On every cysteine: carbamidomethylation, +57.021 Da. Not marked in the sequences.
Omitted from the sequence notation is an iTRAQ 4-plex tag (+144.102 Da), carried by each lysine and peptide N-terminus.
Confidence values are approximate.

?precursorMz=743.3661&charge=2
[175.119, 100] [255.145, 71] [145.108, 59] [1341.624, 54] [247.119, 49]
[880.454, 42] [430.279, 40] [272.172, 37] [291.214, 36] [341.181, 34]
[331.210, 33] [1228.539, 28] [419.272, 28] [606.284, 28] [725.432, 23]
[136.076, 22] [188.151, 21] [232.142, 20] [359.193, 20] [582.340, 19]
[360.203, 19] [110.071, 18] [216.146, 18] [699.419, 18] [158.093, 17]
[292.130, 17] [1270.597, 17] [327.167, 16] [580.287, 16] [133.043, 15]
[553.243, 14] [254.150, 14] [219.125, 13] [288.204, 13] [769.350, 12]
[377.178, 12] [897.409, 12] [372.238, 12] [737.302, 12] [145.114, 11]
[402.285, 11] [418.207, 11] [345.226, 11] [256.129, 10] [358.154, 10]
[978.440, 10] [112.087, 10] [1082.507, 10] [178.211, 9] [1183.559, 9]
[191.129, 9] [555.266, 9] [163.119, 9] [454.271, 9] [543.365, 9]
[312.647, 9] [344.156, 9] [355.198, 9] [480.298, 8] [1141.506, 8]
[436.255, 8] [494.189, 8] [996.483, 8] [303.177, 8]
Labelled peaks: 175.119 is y1 +R | 377.178 is y3 +SD | 359.193 is y6^2 +QVI | 880.454 is y7 +Y | 1082.507 is y9 +SD | 1183.559 is y10 +T | 1270.597 is y11 +S | 216.146 is b1 +A | 303.177 is b2 +S | 606.284 is b5 +TSD | 769.350 is b6 +Y | 897.409 is b7 +Q | 996.483 is b8 +V | 158.093 is y1-NH3 | 978.440 is y8-NH3 | 188.151 is a1 | 494.189 is internal SDYQ | 112.087 is immonium R-NH3 | 136.076 is immonium Y | 145.108 is cleaved tag
Candidate: ASTSDYQVISDR [firm, 99%]
Mods: only the fixed ones | Formula: C59[13C]3H100N17[15N]O24 | Calculated monoisotopic mass: 1484.7229 Da | Precursor mass error: -3.5 ppm | Intensity explained: 34% | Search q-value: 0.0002 | Organism: Mus musculus | Order not shown by the fragments: S4-D5, S10-D11

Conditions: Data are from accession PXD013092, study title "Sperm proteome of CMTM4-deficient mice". The sample was obtained from Mus musculus. Sample details: material: sperm; itraq mix: Cmtm4 knockout and wild type. Protein digestion was performed with trypsin. Note that the instrument was Q Exactive.